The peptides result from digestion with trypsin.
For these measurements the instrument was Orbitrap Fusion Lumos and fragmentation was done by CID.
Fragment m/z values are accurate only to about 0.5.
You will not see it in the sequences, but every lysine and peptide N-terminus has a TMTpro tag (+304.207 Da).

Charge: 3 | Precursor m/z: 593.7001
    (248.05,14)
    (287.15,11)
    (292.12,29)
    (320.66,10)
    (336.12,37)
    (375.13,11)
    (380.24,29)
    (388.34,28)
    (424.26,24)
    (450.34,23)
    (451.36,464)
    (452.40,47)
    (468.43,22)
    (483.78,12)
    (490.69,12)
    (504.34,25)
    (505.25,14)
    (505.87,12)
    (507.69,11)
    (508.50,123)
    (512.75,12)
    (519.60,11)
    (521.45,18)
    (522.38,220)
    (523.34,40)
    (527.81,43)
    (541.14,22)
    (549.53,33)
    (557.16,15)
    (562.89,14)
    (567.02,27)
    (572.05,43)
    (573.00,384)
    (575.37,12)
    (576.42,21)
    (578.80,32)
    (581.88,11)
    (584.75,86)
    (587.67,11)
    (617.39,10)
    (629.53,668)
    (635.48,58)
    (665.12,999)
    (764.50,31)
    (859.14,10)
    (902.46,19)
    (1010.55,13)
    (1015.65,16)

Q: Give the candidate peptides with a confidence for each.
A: VAINEAIELAK
Est. probability: 0.98
Lower-ranked matches: nothing close

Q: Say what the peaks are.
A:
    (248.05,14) none
    (287.15,11) none
    (292.12,29) none
    (320.66,10) none
    (336.12,37) none
    (375.13,11) none
    (380.24,29) none
    (388.34,28) none
    (424.26,24) none
    (450.34,23) none
    (451.36,464) y1
    (452.40,47) y1 isotope
    (468.43,22) none
    (483.78,12) none
    (490.69,12) none
    (504.34,25) y2-H2O
    (505.25,14) none
    (505.87,12) none
    (507.69,11) none
    (508.50,123) b7 2+
    (512.75,12) none
    (519.60,11) none
    (521.45,18) none
    (522.38,220) y2
    (523.34,40) y2 isotope
    (527.81,43) none
    (541.14,22) none
    (549.53,33) none
    (557.16,15) none
    (562.89,14) none
    (567.02,27) none
    (572.05,43) none
    (573.00,384) b8 2+
    (575.37,12) none
    (576.42,21) none
    (578.80,32) none
    (581.88,11) none
    (584.75,86) none
    (587.67,11) none
    (617.39,10) none
    (629.53,668) b9 2+
    (635.48,58) y3
    (665.12,999) b10 2+
    (764.50,31) y4
    (859.14,10) none
    (902.46,19) none
    (1010.55,13) none
    (1015.65,16) none

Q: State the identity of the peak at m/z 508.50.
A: The ion b7 2+ accounts for m/z 508.50: the first 7 residues (VAINEAI), charge 2+.

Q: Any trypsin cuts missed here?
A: No site was missed.

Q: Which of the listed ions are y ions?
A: y1, y2, y3 and y4.

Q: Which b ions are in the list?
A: b7, b8, b9 and b10.